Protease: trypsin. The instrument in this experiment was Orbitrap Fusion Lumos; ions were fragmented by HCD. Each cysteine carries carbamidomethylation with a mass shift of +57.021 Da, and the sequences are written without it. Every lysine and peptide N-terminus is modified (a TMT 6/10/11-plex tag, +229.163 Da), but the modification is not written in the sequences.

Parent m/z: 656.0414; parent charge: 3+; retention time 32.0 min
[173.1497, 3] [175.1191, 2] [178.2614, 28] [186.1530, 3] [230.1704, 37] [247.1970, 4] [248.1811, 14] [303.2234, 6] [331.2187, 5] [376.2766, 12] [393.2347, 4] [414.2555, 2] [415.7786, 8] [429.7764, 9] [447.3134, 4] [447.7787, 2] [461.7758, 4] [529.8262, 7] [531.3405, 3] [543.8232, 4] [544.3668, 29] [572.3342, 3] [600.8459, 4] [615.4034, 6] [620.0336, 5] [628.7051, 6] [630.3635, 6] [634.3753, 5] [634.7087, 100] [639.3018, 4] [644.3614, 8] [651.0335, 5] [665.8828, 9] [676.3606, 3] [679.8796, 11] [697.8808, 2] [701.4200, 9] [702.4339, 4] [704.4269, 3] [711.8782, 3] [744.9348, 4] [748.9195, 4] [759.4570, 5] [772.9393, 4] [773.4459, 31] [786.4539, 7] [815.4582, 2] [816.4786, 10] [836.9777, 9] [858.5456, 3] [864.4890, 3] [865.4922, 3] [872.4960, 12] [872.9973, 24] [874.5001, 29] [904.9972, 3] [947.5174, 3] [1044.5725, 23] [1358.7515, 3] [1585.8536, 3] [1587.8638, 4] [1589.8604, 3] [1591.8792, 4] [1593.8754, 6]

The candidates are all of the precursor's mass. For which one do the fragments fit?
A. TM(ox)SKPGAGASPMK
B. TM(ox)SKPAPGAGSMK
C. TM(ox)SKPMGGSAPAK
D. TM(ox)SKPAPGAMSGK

(C)
Matched b and y ions by option: 7 for A, 7 for B, 15 for C and 7 for D.

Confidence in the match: confident
Explained peaks: 634.7087 is parent-CH4SO+++ | 230.1704 is intact tag | 544.3668 is y3 | 1044.5725 is y9 | 376.2766 is y1 | 816.4786 is y7 | 701.4200 is y10++ | 303.2234 is a1 | 615.4034 is y4 | 331.2187 is b1 | 759.4570 is y6 | 702.4339 is y5 | 447.3134 is y2 | 744.9348 is y11++ | 461.7758 is b4++ | 676.3606 is b9++ | 858.5456 is b4-CH4SO | 947.5174 is y8 | 1358.7515 is b10-CH4SO | 711.8782 is b10++ | 414.2555 is b2-CH4SO